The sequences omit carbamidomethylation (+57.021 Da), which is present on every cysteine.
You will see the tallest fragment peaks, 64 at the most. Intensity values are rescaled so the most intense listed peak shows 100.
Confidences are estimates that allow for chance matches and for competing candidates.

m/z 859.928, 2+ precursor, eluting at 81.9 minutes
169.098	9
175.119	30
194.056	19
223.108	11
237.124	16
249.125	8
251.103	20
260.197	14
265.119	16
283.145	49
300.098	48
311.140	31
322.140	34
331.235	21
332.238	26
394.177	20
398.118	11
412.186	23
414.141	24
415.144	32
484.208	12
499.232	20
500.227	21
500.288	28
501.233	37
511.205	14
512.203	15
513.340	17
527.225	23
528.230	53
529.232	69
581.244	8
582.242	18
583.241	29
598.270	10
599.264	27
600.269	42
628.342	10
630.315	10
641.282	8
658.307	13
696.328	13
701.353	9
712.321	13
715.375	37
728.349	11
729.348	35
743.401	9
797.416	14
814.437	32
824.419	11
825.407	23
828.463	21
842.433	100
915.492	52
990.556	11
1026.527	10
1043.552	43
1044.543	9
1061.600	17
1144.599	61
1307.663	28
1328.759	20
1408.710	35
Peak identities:
175.119,y1 +R
500.288,y4 +PLD
628.342,y5 +Q
715.375,y6 +S
828.463,y7 +L
915.492,y8 +S
1043.552,y9 +Q
1144.599,y10 +T
1307.663,y11 +Y
1408.710,y12 +T
311.140,b2 +YF
412.186,b3 +T
1026.527,y9-NH3
394.177,b3-H2O
283.145,a2
Peptide: YFTYTQSLSQPLDR [confident]
Share of listed intensity explained: 31%
Source protein: Acetyl-CoA hydrolase (A0A8R2AN42)
Position in protein: 32-45
Species: Bombyx mori
Termini: one end was not made by the enzyme
Residues whose order the peaks leave open: Y1-F2, P11-D13

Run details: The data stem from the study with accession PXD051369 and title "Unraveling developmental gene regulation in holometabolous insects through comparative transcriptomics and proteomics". The sample analysed here came from Bombyx mori. Sample conditions: material: whole animal; time: pupa, day 3 post-pupation; stage: pupa. The protease used was trypsin. For these measurements the instrument was Orbitrap Exploris 480 and fragmentation was done by HCD.